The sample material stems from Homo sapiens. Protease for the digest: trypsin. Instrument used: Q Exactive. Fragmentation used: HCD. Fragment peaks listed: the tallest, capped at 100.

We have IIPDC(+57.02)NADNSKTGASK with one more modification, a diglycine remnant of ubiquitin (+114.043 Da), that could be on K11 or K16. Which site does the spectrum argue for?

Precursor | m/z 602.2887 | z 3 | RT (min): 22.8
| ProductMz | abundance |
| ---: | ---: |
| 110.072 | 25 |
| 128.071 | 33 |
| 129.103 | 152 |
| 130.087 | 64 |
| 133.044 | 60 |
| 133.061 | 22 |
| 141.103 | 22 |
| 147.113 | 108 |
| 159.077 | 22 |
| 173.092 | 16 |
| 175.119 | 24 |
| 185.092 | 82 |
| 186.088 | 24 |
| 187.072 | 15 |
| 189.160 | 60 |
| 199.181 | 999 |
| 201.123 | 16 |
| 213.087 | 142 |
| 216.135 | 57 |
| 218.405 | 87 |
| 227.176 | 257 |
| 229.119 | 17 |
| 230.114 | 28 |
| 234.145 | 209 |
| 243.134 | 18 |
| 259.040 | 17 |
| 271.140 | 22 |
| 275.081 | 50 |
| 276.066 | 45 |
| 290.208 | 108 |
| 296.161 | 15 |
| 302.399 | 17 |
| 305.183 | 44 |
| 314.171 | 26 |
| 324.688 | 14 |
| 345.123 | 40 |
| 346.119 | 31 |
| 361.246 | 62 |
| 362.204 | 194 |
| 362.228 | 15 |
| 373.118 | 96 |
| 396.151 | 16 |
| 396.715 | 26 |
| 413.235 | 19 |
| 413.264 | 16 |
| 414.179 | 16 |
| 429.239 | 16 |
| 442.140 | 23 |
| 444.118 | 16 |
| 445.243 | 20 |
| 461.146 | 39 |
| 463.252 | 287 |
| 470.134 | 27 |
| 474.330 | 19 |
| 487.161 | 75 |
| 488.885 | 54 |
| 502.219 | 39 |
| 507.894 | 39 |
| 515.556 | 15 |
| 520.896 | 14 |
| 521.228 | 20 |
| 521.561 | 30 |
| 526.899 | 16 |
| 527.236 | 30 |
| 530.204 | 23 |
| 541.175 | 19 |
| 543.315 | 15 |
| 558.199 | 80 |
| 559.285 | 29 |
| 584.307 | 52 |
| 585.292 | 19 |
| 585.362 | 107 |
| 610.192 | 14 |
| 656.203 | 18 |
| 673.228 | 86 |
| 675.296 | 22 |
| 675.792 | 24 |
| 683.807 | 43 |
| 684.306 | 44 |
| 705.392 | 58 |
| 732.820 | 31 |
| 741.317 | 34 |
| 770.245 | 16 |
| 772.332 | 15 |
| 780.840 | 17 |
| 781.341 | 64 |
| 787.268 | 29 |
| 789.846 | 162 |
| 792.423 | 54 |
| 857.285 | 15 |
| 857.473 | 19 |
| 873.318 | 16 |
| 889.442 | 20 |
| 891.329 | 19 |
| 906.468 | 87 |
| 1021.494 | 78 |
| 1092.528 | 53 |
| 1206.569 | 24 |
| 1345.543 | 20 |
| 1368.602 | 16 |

It is K11, and not K16, that fits y_2 at 234.145, y_4 at 362.204 and y_5 at 463.252. K11 is the site: IIPDC(+57.02)NADNSK(+114.04)TGASK.

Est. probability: 0.99
Explained peaks: 129.10 [y_1-H2O], 130.09 [y_1-NH3], 133.04 [immonium C(cam)], 147.11 [y_1], 159.08 [int TG], 173.09 [y_4-NH3²⁺], 185.09 [int PD-CO], 186.09 [int NA], 187.07 [int AD], 199.18 [a_2], 213.09 [int PD], 216.14 [y_2-H2O], 227.18 [b_2], 230.11 [int TGA], 234.15 [y_2], 275.08 [int C(+57.02)N], 276.07 [int DC(+57.02)], 305.18 [y_3], 346.12 [int C(+57.02)NA], 362.20 [y_4], 373.12 [int PDC(+57.02)], 396.72 [y_7²⁺], 445.24 [y_5-H2O], 461.15 [int DC(+57.02)NA], 463.25 [y_5], 487.16 [int PDC(+57.02)N], 526.90 [y_14³⁺], 558.20 [int PDC(+57.02)NA], 673.23 [int PDC(+57.02)NAD], 675.30 [y_12-NH3²⁺], 675.79 [y_12-NH3²⁺ M+1], 683.81 [y_12²⁺], 684.31 [y_12²⁺ M+1], 705.39 [y_6], 741.32 [y_13²⁺], 780.84 [y_14-H2O²⁺], 789.85 [y_14²⁺], 792.42 [y_7], 889.44 [y_8-NH3], 906.47 [y_8], 1021.49 [y_9], 1092.53 [y_10], 1206.57 [y_11]